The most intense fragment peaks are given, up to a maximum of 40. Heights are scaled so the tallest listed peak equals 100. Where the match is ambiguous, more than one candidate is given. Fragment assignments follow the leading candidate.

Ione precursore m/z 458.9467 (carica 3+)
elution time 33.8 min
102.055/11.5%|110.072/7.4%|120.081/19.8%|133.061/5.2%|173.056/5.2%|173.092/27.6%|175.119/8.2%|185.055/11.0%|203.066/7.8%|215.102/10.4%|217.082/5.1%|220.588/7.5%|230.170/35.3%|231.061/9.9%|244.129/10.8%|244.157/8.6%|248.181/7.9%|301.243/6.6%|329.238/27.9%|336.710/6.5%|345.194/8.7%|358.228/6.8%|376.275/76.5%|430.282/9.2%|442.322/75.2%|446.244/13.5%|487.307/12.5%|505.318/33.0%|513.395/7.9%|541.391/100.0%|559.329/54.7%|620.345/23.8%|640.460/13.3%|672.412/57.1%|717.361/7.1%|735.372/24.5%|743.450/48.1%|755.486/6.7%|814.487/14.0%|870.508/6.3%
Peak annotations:
ion	m/z
imm. E	102.055
int DD-28	203.066
int VD	215.102
whole tag	230.170
int DD	231.061
y_2-18^2	244.157
a_1	301.243
b_1	329.238
y_1	376.275
b_2	442.322
y_2-18	487.307
y_2	505.318
a_3	513.395
b_3	541.391
y_3	620.345
b_4	640.460
y_4-18	717.361
y_4	735.372
b_5	755.486
b_6	870.508
Best candidate: (tmt)-VLVVDDEK(tmt)
P(correct): 0.99
Alternative assignments: none found
Molecular formula: C56[13C]8H109N11[15N]2O19
Theoretical neutral mass: 1373.8172 Da
Error: +0.8 ppm
Intensity explained: 60%
Species: Oceanidesulfovibrio marinus

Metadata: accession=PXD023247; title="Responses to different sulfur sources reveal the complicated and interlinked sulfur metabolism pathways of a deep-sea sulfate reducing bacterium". The biological material was derived from Oceanidesulfovibrio marinus. Conditions of this sample: run type: fraction series; strain: CS1; material: cells. The sample was digested using trypsin. Acquisition: HCD on Q Exactive Plus.